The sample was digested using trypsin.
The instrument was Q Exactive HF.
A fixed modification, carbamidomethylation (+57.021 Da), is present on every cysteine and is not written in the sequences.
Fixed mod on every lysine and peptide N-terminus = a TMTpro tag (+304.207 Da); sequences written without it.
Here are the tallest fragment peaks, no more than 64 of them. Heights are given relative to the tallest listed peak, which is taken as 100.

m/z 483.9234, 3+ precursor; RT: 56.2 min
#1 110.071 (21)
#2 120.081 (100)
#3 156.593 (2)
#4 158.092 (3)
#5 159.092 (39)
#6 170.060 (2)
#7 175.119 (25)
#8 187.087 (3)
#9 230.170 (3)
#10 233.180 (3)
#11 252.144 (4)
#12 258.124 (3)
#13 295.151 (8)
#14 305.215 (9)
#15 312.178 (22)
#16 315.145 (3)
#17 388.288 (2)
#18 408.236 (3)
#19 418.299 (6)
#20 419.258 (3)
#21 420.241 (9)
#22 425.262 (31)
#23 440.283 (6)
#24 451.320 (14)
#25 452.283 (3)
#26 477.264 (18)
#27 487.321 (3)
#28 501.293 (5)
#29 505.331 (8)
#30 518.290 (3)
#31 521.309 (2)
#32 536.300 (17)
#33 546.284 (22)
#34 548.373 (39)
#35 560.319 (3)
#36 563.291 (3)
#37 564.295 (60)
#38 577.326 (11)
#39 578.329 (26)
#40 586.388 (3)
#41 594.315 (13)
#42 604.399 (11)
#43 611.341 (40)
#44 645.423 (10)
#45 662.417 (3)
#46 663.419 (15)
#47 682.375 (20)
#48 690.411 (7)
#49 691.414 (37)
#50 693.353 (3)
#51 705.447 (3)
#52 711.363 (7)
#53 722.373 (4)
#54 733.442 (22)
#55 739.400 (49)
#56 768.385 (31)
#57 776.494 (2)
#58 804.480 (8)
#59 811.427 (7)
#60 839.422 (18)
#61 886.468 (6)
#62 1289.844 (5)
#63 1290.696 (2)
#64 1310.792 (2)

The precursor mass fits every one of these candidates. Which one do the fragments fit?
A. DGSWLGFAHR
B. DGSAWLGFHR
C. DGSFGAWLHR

DGSFGAWLHR, labeled C. Ion matches (b and y): 7 for A, 7 for B and 14 for C.

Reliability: near certain
Ion assignments:
m/z 110.071: imm. H
m/z 120.081: imm. F
m/z 156.593: y2++
m/z 158.092: y1-NH3+
m/z 159.092: imm. W
m/z 175.119: y1+
m/z 258.124: internal AW
m/z 295.151: y2-NH3+
m/z 305.215: tag ion
m/z 312.178: y2+
m/z 315.145: internal GAW
m/z 408.236: y3-NH3+
m/z 420.241: b1+
m/z 425.262: y3+
m/z 477.264: b2+
m/z 536.300: a3+
m/z 546.284: b3-H2O+
m/z 564.295: b3+
m/z 594.315: y4-NH3+
m/z 611.341: y4+
m/z 682.375: y5+
m/z 693.353: b4-H2O+
m/z 711.363: b4+
m/z 722.373: y6-NH3+
m/z 739.400: y6+
m/z 768.385: b5+
m/z 811.427: a6+
m/z 839.422: b6+
m/z 886.468: y7+